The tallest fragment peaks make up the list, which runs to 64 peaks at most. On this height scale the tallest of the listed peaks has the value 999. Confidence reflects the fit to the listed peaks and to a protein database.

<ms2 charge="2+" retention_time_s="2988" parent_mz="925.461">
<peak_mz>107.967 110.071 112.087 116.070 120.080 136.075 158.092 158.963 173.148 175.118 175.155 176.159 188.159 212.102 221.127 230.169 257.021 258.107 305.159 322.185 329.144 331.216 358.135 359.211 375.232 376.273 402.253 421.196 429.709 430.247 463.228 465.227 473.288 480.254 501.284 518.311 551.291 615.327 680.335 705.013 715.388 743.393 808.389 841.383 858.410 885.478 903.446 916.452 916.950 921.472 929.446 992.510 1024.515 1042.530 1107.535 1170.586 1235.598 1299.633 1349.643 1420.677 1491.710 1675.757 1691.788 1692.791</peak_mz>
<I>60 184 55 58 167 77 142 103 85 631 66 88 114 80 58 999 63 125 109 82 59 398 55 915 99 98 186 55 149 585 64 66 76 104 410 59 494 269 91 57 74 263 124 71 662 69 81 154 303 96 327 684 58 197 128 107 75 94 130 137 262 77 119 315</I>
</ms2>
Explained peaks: 112.087 imm(R-NH3), 120.080 imm(F), 158.092 y1-NH3, 175.118 y1, 230.169 cleaved tag, 258.107 QE internal, 305.159 y2-NH3, 322.185 y2, 329.144 QEA internal, 331.216 a1, 358.135 NQD internal, 359.211 b1, 402.253 a2, 430.247 b2, 463.228 y4-NH3, 473.288 a3, 480.254 y4, 501.284 b3, 551.291 y5, 615.327 b4, 680.335 y6, 808.389 y7, 841.383 b6-NH3, 858.410 b6, 916.452 prec-H2O^2, 916.950 prec-NH3^2, 921.472 y8, 929.446 b7, 992.510 y9, 1024.515 b8-H2O, 1042.530 b8, 1107.535 y10, 1170.586 b9, 1235.598 y11, 1299.633 b10, 1349.643 y12, 1420.677 y13, 1491.710 y14
Best match: (+229.16)-EAANQDALQEAGTFR - 0.99
PTMs: a TMT 6/10/11-plex tag on the N-terminus | Chemical formula: C75[13C]4H125N22[15N]O28 | Matched intensity: 79% | Bond coverage: 13 of 14 | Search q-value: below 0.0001 | Taxon: Mus musculus

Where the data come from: Source species: Mus musculus. Sample conditions: material: CD4+ T cell blasts; extract: streptavidin affinity purification; mixed: p110δ-AviTag vs control pull-down, unstimulated vs TCR-stimulated. Protein digestion was performed with trypsin. Precursors were fragmented using HCD; instrument: Q Exactive Plus.